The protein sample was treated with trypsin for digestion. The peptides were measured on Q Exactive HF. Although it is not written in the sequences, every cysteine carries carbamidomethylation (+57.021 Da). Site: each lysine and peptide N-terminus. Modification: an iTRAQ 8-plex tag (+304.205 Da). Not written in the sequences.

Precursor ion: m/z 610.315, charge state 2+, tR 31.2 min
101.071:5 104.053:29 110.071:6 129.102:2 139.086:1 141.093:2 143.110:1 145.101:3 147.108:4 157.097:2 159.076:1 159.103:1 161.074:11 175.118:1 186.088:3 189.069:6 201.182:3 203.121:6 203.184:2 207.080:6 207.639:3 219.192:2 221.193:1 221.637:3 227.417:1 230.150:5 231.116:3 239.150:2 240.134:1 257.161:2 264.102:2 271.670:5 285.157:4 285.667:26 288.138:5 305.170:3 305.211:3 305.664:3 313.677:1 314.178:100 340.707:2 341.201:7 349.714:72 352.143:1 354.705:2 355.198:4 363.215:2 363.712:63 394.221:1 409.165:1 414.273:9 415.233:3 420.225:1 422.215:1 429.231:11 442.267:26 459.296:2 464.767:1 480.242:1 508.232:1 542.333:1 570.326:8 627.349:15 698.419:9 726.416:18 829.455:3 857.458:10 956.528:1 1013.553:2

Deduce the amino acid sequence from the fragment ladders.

Precursor neutral mass is 1218.615 Da (m/z 610.315, charge state 2+).

b ions, from the N-terminus, starting at a proton (1.007):
b1 442.267: +441.260 = H with the terminal +304.21
b2 570.326: +128.059 = Q
b3 627.349: +57.023 = G
b4 726.416: +99.067 = V
b5 857.458: +131.042 = M
b6 956.528: +99.070 = V
b7 1013.553: +57.025 = G
Mass difference, last b ion to MH+ minus H2O: 188.06 = a mass that would fit G + M

Together the steps give HQGVMVG[188.06], with each open stretch written as its mass.

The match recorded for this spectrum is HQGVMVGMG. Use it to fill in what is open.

188.06: MG, 188.062 by calculation
The whole peptide comes to 1218.616 Da, against 1218.615 measured.

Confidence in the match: very high
Fragment annotation: 363.712: b4++, 104.053: M immonium, 442.267: b1, 726.416: b4, 627.349: b3, 429.231: b5++, 857.458: b5, 698.419: a4, 414.273: a1, 570.326: b2, 189.069: y2-H2O, 110.071: H immonium, 207.080: y2, 101.071: Q immonium, 288.138: internal GVM, 355.198: b4-NH3++, 285.157: internal QGV, 305.211: whole tag, 264.102: y3, 1013.553: b7, 354.705: b4-H2O++, 956.528: b6, 542.333: a2, 420.225: b5-H2O++